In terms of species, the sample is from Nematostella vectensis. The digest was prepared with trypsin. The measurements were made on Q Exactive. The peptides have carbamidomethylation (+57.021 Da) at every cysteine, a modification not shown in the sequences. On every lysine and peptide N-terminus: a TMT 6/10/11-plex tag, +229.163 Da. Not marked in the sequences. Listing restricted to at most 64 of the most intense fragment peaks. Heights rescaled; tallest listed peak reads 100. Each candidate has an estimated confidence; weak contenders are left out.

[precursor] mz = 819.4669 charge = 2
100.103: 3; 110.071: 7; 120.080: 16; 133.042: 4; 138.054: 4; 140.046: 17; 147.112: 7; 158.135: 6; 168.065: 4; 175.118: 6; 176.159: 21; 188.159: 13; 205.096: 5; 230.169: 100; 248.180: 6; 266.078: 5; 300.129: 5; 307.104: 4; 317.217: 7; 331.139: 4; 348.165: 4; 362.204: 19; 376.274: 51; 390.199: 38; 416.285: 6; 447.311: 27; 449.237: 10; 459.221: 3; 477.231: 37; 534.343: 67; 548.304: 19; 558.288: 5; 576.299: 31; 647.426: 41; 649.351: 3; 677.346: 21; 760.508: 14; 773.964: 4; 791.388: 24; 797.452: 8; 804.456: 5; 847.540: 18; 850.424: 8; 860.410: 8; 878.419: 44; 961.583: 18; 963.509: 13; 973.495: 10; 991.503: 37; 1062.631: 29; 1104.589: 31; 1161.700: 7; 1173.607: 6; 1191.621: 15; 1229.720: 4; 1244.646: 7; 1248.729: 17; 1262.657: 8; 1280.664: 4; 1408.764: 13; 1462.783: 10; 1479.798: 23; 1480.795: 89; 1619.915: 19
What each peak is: 133.04 = imm. C(cam) | 230.17 = cleaved tag | 362.20 = a1 | 376.27 = y1 | 390.20 = b1 | 447.31 = y2 | 449.24 = a2 | 459.22 = b2-H2O | 477.23 = b2 | 534.34 = y3 | 548.30 = a3 | 558.29 = b3-H2O | 576.30 = b3 | 647.43 = y4 | 649.35 = a4 | 677.35 = b4 | 760.51 = y5 | 791.39 = b5 | 847.54 = y6 | 850.42 = a6 | 860.41 = b6-H2O | 878.42 = b6 | 961.58 = y7 | 963.51 = a7 | 973.50 = b7-H2O | 991.50 = b7 | 1062.63 = y8 | 1104.59 = b8 | 1161.70 = y9 | 1173.61 = b9-H2O | 1191.62 = b9 | 1244.65 = b10-H2O | 1248.73 = y10 | 1262.66 = b10
Peptide call: CSVTNSIISAK
Probability: 99%
Next best: none
Modifications: only the fixed ones
Formula: C64[13C]8H126N16[15N]2O22S
Calculated mass: 1636.9224 Da
Precursor error: -1.9 ppm
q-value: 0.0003
Protein: 40S ribosomal protein S21 (NEMVEDRAFT_v1g109201, A7S8Q0)
Residues: 17-27
Taxon: Nematostella vectensis
Measured neutral mass: 1636.919 Da
Order not fixed by the main ion series: none